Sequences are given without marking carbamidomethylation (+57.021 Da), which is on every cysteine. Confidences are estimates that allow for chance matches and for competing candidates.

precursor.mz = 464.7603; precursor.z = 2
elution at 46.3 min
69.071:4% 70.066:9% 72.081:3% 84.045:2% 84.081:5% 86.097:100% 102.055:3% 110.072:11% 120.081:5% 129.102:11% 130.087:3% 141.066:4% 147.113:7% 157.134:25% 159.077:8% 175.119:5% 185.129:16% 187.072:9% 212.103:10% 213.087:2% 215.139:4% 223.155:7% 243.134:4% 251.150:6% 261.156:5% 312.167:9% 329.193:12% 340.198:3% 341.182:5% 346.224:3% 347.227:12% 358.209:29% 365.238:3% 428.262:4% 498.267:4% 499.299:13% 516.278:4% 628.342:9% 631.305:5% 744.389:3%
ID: IALDGTPNK (prob. 0.99)
Mods: none; Calculated monoisotopic mass: 927.5025 Da; Intensity explained: 66%; Backbone bonds with an ion: 6 of 8; Precursor neutral mass: 927.506 Da; Cleavage: one end was not made by the enzyme; Order not shown by the fragments: I1-A2, G5-T6
Assigned peaks: Imm-P at 70.07, Imm-K-NH3 at 84.08, Imm-L/I at 86.10, y1-H2O at 129.10, y1-NH3 at 130.09, GT-H2O internal at 141.07, y1 at 147.11, a2 at 157.13, GT internal at 159.08, b2 at 185.13, PN internal at 212.10, y2 at 261.16, y3-H2O at 340.20, y3-NH3 at 341.18, y3 at 358.21, y5-H2O at 498.27, y5 at 516.28, y6 at 631.31, y7 at 744.39

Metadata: Source species: Staphylococcus aureus. Sample conditions: strain: SA191REV (sequence type 239); material: cells; medium: LB. Digestion protease: trypsin. Recorded on Q Exactive HF.